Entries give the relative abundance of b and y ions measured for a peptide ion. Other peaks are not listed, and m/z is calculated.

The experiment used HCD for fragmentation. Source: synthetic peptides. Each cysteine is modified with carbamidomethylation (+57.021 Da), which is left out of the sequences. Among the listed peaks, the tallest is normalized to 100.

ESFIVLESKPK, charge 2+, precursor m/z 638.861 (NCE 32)
(147.113 3) "y1"
(217.082 19) "b2"
(244.166 35) "y2"
(351.213 1) "y6++"
(364.150 46) "b3"
(372.261 10) "y3"
(400.747 3) "y7++"
(457.289 4) "y8++"
(459.293 25) "y4"
(477.234 17) "b4"
(530.824 7) "y9++"
(574.340 5) "y10++"
(576.303 6) "b5"
(588.335 35) "y5"
(689.387 2) "b6"
(701.419 86) "y6"
(800.488 100) "y7"
(818.429 1) "b7"
(913.572 28) "y8"
(1060.640 8) "y9"
(1130.609 1) "b10"
(1147.672 1) "y10"

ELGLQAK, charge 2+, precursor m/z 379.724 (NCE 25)
(147.113 9) "y1"
(218.150 22) "y2"
(230.150 2) "y4++"
(243.134 3) "b2"
(258.661 5) "y5++"
(315.203 4) "y6++"
(346.208 29) "y3"
(459.293 8) "y4"
(516.314 100) "y5"
(629.398 4) "y6"

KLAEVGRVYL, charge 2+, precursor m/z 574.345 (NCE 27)
(132.102 1) "y1"
(242.186 12) "b2"
(295.165 5) "y2"
(313.223 5) "b3"
(377.732 2) "b7++"
(427.266 4) "b8++"
(442.266 4) "b4"
(508.798 15) "b9++"
(510.298 1) "y9++"
(541.334 4) "b5"
(550.335 1) "y4"
(598.356 1) "b6"
(607.356 19) "y5"
(706.425 22) "y6"
(754.457 2) "b7"
(835.467 22) "y7"
(853.525 2) "b8"
(906.504 100) "y8"
(1016.589 1) "b9"
(1019.588 52) "y9"

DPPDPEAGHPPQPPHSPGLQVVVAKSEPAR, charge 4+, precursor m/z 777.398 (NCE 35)
(175.119 28) "y1"
(213.087 100) "b2"
(310.140 46) "b3"
(343.209 67) "y3"
(379.711 8) "y7++"
(425.167 15) "b4"
(429.246 7) "y8++"
(472.251 10) "y4"
(478.780 9) "y9++"
(559.283 78) "y5"
(592.343 3) "y11++"
(623.683 3) "y18+++"
(687.378 52) "y6"
(725.922 20) "y14++"
(731.071 8) "y21+++"
(758.416 96) "y7"
(769.438 8) "y15++"
(837.968 13) "y16++"
(857.484 98) "y8"
(886.494 11) "y17++"
(894.809 8) "y26+++"
(916.380 6) "b9"
(935.021 52) "y18++"
(956.552 73) "y9"
(1026.482 17) "b20++"
(1047.576 4) "y20++"
(1055.621 34) "y10"
(1096.103 60) "y21++"
(1183.679 18) "y11"
(1296.763 4) "y12"
(1353.785 6) "y13"
(1450.838 40) "y14"
(1537.870 12) "y15"
(1869.034 5) "y18"

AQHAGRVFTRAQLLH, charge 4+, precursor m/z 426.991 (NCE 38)
(156.077 100) "y1"
(200.103 7) "b2"
(269.161 6) "y2"
(311.164 1) "b6++"
(337.162 2) "b3"
(375.541 4) "b10+++"
(382.245 1) "y3"
(419.748 1) "y7++"
(433.254 1) "y11+++"
(456.933 5) "y12+++"
(493.283 2) "y8++"
(502.620 3) "y13+++"
(542.817 1) "y9++"
(562.807 8) "b10++"
(581.341 1) "y5"
(649.378 2) "y11++"
(684.897 3) "y12++"
(718.897 1) "b13++"
(985.558 1) "y8"

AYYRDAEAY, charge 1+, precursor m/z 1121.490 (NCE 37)
(182.081 16) "y1"
(235.108 100) "b2"
(253.118 9) "y2"
(398.171 18) "b3"
(554.272 45) "b4"
(669.299 85) "b5"
(724.326 24) "y6"
(740.336 11) "b6"
(869.379 52) "b7"
(887.389 49) "y7"
(940.416 12) "b8"
(1050.453 4) "y8"

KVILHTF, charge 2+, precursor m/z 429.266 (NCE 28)
(166.086 45) "y1"
(228.171 22) "b2"
(267.134 96) "y2"
(296.202 58) "b5++"
(341.255 14) "b3"
(346.726 41) "b6++"
(404.193 100) "y3"
(454.339 26) "b4"
(517.277 36) "y4"
(591.398 50) "b5"
(630.361 93) "y5"
(692.445 7) "b6"
(729.429 79) "y6"

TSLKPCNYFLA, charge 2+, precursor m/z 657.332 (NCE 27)
(189.087 29) "b2"
(203.139 74) "y2"
(302.171 11) "b3"
(350.207 11) "y3"
(401.200 12) "b7++"
(430.266 9) "b4"
(482.731 44) "b8++"
(513.271 4) "y4"
(556.266 25) "b9++"
(563.292 4) "y9++"
(612.808 6) "b10++"
(687.349 6) "b6"
(801.392 29) "b7"
(884.397 72) "y7"
(964.456 86) "b8"
(1012.492 36) "y8"
(1111.524 100) "b9"
(1125.576 18) "y9"
(1212.608 5) "y10"

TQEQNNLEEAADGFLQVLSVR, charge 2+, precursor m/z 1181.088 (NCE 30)
(175.119 38) "y1"
(230.114 50) "b2"
(274.187 17) "y2"
(359.156 26) "b3"
(361.219 76) "y3"
(474.303 74) "y4"
(487.215 15) "b4"
(573.372 47) "y5"
(601.258 11) "b5"
(701.430 51) "y6"
(715.301 13) "b6"
(814.515 47) "y7"
(828.385 19) "b7"
(957.427 4) "b8"
(961.583 13) "y8"
(1018.604 100) "y9"
(1086.470 4) "b9"
(1133.631 59) "y10"
(1157.507 4) "b10"
(1204.668 74) "y11"
(1275.706 70) "y12"
(1404.748 56) "y13"
(1533.791 55) "y14"
(1646.875 15) "y15"
(1760.918 9) "y16"
(1874.961 5) "y17"

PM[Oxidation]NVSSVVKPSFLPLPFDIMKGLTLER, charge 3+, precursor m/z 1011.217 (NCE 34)
(175.119 47) "y1"
(245.095 37) "b2"
(359.138 36) "b3"
(417.246 20) "y3"
(458.207 33) "b4"
(518.293 10) "y4"
(545.239 9) "b5"
(661.860 8) "y11++"
(688.399 55) "y6"
(710.387 81) "y12++"
(731.339 10) "b7"
(815.455 17) "y14++"
(816.494 38) "y7"
(830.408 18) "b8"
(945.531 13) "y16++"
(947.534 35) "y8"
(1055.555 9) "b10"
(1060.618 40) "y9"
(1175.645 18) "y10"
(1322.714 14) "y11"
(1402.740 10) "b13"
(1419.766 100) "y12"
(1629.903 48) "y14"

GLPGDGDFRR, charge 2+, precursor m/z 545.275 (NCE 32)
(171.113 2) "b2"
(175.119 9) "y1"
(268.166 1) "b3"
(325.672 34) "y5++"
(331.220 1) "y2"
(383.186 2) "y6++"
(411.696 1) "y7++"
(440.214 1) "b5"
(460.223 100) "y8++"
(478.288 7) "y3"
(497.235 1) "b6"
(516.765 2) "y9++"
(593.315 1) "y4"
(612.262 1) "b7"
(650.337 2) "y5"
(765.364 1) "y6"
(822.385 1) "y7"
(915.432 1) "b9"
(919.438 3) "y8"

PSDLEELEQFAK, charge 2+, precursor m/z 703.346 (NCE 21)
(147.113 45) "y1"
(185.092 58) "b2"
(218.150 30) "y2"
(300.119 81) "b3"
(365.218 38) "y3"
(413.203 89) "b4"
(493.277 38) "y4"
(542.246 67) "b5"
(622.320 71) "y5"
(654.820 8) "y11++"
(671.288 45) "b6"
(735.404 71) "y6"
(864.446 89) "y7"
(913.415 26) "b8"
(993.489 100) "y8"
(1041.474 23) "b9"
(1106.573 26) "y9"
(1188.542 13) "b10"
(1221.600 57) "y10"
(1259.579 19) "b11"
(1308.632 56) "y11"

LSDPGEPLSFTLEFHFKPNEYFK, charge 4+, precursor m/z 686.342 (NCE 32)
(147.113 34) "y1"
(201.123 49) "b2"
(294.181 21) "y2"
(316.150 12) "b3"
(599.267 63) "b6"
(678.840 27) "y10++"
(696.320 17) "b7"
(715.367 16) "y17+++"
(743.362 16) "y11++"
(758.381 13) "y18+++"
(797.383 56) "y6"
(799.904 22) "y12++"
(809.404 25) "b8"
(809.739 18) "y20+++"
(850.428 75) "y13++"
(923.962 31) "y14++"
(925.478 20) "y7"
(967.478 100) "y15++"
(1024.020 18) "y16++"
(1072.546 88) "y8"
(1209.605 13) "y9"

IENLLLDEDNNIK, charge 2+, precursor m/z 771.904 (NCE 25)
(147.113 6) "y1"
(243.134 25) "b2"
(260.197 2) "y2"
(357.177 50) "b3"
(374.240 2) "y3"
(470.261 42) "b4"
(488.283 6) "y4"
(583.345 23) "b5"
(593.819 1) "y10++"
(603.310 5) "y5"
(650.841 5) "y11++"
(696.429 8) "b6"
(715.362 1) "y12++"
(732.352 13) "y6"
(811.456 3) "b7"
(847.379 61) "y7"
(960.463 100) "y8"
(1055.526 2) "b9"
(1073.547 66) "y9"
(1186.631 14) "y10"
(1283.611 3) "b11"
(1300.674 20) "y11"
(1396.695 3) "b12"
(1429.717 3) "y12"